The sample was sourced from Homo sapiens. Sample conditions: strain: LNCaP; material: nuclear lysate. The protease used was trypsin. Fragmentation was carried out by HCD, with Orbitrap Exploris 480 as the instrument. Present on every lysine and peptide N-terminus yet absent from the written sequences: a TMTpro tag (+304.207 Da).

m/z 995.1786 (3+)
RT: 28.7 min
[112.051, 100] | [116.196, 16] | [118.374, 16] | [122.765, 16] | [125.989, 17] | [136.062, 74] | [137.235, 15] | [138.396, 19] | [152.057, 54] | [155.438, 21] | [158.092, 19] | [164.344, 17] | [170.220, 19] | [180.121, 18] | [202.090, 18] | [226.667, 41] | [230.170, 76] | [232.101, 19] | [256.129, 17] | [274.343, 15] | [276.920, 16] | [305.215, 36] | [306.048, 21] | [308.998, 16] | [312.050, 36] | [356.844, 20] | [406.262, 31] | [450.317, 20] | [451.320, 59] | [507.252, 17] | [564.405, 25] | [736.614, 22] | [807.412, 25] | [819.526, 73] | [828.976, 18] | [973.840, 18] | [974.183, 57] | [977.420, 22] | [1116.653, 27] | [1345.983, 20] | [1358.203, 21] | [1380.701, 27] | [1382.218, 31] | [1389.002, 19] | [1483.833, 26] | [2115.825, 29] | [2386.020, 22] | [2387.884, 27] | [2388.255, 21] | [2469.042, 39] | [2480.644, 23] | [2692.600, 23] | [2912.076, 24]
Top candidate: TGSQEGTSM[Oxidation]EGSRPAAPAEPGTLK, 0.90
Bond coverage: 6 of 23
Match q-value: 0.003
Protein: Protein HID1 (HID1, Q8IV36)
Species: Homo sapiens
Stretches of unproven order: G2-E5, G6-A16, P17-E19, P20-T22
Identified fragments: 305.215 is intact tag; 406.262 is b1; 451.320 is y1; 564.405 is y2; 807.412 is b5; 819.526 is y5; 1116.653 is y8